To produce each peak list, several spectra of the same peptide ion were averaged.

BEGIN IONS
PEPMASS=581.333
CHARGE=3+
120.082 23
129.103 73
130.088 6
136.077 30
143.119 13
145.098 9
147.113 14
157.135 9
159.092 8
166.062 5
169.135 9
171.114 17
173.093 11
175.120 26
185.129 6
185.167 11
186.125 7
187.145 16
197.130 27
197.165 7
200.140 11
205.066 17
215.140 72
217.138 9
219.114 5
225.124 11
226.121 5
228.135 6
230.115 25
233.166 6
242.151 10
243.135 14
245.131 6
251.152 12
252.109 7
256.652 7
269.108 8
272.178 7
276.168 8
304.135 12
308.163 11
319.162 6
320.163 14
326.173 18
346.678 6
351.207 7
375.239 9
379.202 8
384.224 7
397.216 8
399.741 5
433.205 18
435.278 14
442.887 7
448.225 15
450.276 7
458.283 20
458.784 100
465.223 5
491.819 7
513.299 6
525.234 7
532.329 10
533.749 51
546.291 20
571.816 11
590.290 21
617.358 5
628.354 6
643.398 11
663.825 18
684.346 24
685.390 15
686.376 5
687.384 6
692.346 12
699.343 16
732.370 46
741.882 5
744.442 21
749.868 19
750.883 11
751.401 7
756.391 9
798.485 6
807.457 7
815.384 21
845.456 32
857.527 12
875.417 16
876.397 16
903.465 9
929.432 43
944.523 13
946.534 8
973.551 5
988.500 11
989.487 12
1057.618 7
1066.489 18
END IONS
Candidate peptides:
1. KIEEGKLVIWINGDK 99%
PTMs: none
Elemental formula: C80H132N20O23
Calculated mass: 1740.9774 Da
Intensity explained: 18%
Bond coverage: 9 of 14
Protein match: Maltose/maltodextrin-binding periplasmic protein (malE, P0AEX9)
Position in protein: 27-41
Order not shown by the fragments: I2-K6, G13-D14
Marked peaks: 129.103: y1-H2O, 130.088: y1-NH3, 147.113: y1, 159.092: imm. W, 319.162: y3, 399.741: b7 2+, 433.205: y4, 546.291: y5, 685.390: b6, 732.370: y6, 807.457: y14 2+, 845.456: y7, 944.523: y8, 1057.618: y9

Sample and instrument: Sample organism: Escherichia coli. How were the ions fragmented? By HCD.